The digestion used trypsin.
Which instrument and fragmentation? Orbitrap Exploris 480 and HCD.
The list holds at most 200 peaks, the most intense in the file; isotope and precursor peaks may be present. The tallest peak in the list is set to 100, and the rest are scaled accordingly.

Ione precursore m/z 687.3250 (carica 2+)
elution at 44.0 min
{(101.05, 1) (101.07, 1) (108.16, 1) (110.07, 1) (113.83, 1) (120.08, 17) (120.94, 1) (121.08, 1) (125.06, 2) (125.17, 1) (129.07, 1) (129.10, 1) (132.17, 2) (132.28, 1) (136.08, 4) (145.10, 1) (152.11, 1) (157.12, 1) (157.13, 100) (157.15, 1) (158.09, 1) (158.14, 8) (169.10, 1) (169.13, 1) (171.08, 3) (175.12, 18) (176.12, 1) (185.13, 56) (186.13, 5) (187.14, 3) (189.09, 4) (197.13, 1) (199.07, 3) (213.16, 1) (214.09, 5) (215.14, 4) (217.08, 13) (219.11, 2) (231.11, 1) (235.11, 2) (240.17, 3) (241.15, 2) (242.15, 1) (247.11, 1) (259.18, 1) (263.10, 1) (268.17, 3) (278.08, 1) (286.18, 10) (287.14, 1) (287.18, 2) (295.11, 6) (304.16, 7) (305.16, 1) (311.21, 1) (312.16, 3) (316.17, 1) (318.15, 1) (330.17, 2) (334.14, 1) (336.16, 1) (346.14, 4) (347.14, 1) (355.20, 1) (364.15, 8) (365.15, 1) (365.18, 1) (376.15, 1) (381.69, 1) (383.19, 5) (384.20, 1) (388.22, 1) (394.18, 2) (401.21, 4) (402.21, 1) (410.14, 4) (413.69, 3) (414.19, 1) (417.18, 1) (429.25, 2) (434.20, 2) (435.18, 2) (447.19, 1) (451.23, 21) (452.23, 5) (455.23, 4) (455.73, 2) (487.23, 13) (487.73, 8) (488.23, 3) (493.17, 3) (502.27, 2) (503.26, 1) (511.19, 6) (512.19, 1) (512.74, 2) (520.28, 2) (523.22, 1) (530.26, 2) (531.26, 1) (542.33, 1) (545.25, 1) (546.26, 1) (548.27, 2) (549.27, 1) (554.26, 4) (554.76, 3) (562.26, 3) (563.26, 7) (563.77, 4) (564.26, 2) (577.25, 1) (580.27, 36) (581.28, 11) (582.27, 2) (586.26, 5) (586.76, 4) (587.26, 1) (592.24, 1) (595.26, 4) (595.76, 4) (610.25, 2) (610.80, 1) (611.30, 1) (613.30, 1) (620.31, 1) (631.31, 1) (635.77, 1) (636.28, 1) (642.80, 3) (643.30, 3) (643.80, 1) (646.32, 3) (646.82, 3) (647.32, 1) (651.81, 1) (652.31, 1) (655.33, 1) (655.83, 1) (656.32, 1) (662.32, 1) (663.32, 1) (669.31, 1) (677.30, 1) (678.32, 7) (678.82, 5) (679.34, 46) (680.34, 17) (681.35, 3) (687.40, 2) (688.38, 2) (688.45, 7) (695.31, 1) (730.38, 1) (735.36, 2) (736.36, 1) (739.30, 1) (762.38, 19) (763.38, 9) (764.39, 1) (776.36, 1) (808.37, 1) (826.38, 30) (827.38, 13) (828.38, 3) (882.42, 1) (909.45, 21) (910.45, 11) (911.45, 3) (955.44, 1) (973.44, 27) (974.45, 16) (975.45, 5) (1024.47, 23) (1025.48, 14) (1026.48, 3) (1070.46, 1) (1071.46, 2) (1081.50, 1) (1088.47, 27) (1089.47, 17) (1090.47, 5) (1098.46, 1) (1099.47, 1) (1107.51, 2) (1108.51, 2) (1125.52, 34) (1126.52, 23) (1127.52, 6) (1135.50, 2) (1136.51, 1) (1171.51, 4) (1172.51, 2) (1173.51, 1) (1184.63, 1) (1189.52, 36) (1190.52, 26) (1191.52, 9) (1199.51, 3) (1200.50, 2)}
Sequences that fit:
#1 ALTDFM[Oxidation]VEFER, 0.99
Calculated mass: 1372.6333 Da
Bonds covered: 10 of 10
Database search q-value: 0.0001
Precursor neutral mass: 1372.635 Da
Residues whose order the peaks leave open: none
Annotation:
- immonium F, 120.08
- immonium F+i, 121.08
- a2, 157.13
- y1-NH3, 158.09
- a2+i, 158.14
- y1, 175.12
- y1+i, 176.12
- b2, 185.13
- b2+i, 186.13
- internal LT-CO, 187.14
- internal TD-CO, 189.09
- internal LT-H2O, 197.13
- internal TD-H2O, 199.07
- internal LT, 215.14
- internal TD, 217.08
- internal M[Oxidation]V-CO, 219.11
- internal DF-CO, 235.11
- internal M[Oxidation]V, 247.11
- internal DF, 263.10
- b3-H2O, 268.17
- b3, 286.18
- y2-NH3, 287.14
- b3+i, 287.18
- internal FM[Oxidation], 295.11
- y2, 304.16
- y2+i, 305.16
- internal LTD-H2O, 312.16
- internal LTD, 330.17
- internal TDF-H2O, 346.14
- internal TDF-H2O+i, 347.14
- internal TDF, 364.15
- internal TDF+i, 365.15
- internal M[Oxidation]VE, 376.15
- y6-CH4SO²⁺, 381.69
- b4-H2O, 383.19
- b4-H2O+i, 384.20
- internal FM[Oxidation]V, 394.18
- b4, 401.21
- b4+i, 402.21
- internal DFM[Oxidation], 410.14
- y6²⁺, 413.69
- y6²⁺+i, 414.19
- y3-NH3, 434.20
- y3, 451.23
- y3+i, 452.23
- y7-CH4SO²⁺, 455.23
- y7-CH4SO²⁺+i, 455.73
- y7²⁺, 487.23
- y7²⁺+i, 487.73
- y7²⁺+2i, 488.23
- internal TDFM[Oxidation], 511.19
- internal TDFM[Oxidation]+i, 512.19
- a5, 520.28
- internal FM[Oxidation]VE, 523.22
- b5-H2O, 530.26
- b5-H2O+i, 531.26
- b5, 548.27
- y4-H2O, 562.26
- y9-CH4SO²⁺, 563.26
- y9-CH4SO²⁺+i, 563.77
- y4, 580.27
- y4+i, 581.28
- y9-H2O²⁺, 586.26
- y9-H2O²⁺+i, 586.76
- y9-H2O²⁺+2i, 587.26
- y9²⁺, 595.26
- y9²⁺+i, 595.76
- b6-CH4SO, 631.31
- y10-H2O²⁺, 642.80
- y10-H2O²⁺+i, 643.30
- y10-H2O²⁺+2i, 643.80
- y10²⁺, 651.81
- y10²⁺+i, 652.31
- prec-CH4SO²⁺, 655.33
- prec-CH4SO²⁺+i, 655.83
- prec-CH4SO²⁺+2i, 656.32
- b6-H2O, 677.30
- prec-H2O²⁺, 678.32
- prec-H2O²⁺+i, 678.82
- y5, 679.34
- y5+i, 680.34
- y5+2i, 681.35
- b6, 695.31
- b7-CH4SO, 730.38
- y6-CH4SO, 762.38
- y6-CH4SO+i, 763.38
- y6-CH4SO+2i, 764.39
- b7-H2O, 776.36
- y6-H2O, 808.37
- y6, 826.38
- y6+i, 827.38
- y6+2i, 828.38
- y7-CH4SO, 909.45
- y7-CH4SO+i, 910.45
- y7-CH4SO+2i, 911.45
- y7-H2O, 955.44
- y7, 973.44
- y7+i, 974.45
- y7+2i, 975.45
- y8-CH4SO, 1024.47
- y8-CH4SO+i, 1025.48
- y8-CH4SO+2i, 1026.48
- y8-H2O, 1070.46
- y8-H2O+i, 1071.46
- y8, 1088.47
- y8+i, 1089.47
- y8+2i, 1090.47
- y9-CH4SO, 1125.52
- y9-CH4SO+i, 1126.52
- y9-CH4SO+2i, 1127.52
- y9-H2O, 1171.51
- y9-H2O+i, 1172.51
- y9-H2O+2i, 1173.51
- y9, 1189.52
- y9+i, 1190.52
- y9+2i, 1191.52